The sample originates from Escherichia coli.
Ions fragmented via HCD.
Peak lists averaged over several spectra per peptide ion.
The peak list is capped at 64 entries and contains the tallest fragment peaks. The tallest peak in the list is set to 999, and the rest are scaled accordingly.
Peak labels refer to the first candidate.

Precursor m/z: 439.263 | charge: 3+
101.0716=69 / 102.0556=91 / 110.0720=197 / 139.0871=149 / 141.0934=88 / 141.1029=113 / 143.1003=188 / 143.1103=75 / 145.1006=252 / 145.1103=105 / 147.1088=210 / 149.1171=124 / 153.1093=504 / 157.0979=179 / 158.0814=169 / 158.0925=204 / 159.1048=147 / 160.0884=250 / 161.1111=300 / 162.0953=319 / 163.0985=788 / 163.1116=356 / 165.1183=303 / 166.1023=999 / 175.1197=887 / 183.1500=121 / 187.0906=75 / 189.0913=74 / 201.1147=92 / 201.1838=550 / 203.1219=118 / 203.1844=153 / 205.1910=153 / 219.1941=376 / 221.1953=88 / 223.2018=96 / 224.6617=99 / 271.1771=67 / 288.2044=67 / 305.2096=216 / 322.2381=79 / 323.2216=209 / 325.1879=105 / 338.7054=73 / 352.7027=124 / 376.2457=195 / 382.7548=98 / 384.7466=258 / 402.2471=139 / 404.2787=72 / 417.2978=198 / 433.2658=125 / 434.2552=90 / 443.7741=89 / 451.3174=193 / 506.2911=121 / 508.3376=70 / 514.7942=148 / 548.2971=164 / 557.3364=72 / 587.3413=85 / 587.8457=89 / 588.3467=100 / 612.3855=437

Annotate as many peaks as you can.
y1 +R = 175.1197, y2 +L = 288.2044, y3 +N = 402.2471, y5 +PI = 612.3855, y6^2 +R = 384.7466, b1 +[iTRAQ8plex]-A = 376.2457, b2 +G = 433.2658, b3 +D = 548.2971, b4^2 +R = 352.7027, b7^2 +PIN = 514.7942, y1-NH3 = 158.0925, y2-NH3 = 271.1771, internal PIN = 325.1879, whole tag = 305.2096

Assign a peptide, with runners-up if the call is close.
[iTRAQ8plex]-AGDRPINLR
Probability: 99%

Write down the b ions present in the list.
b1, b2, b3, b4 and b7.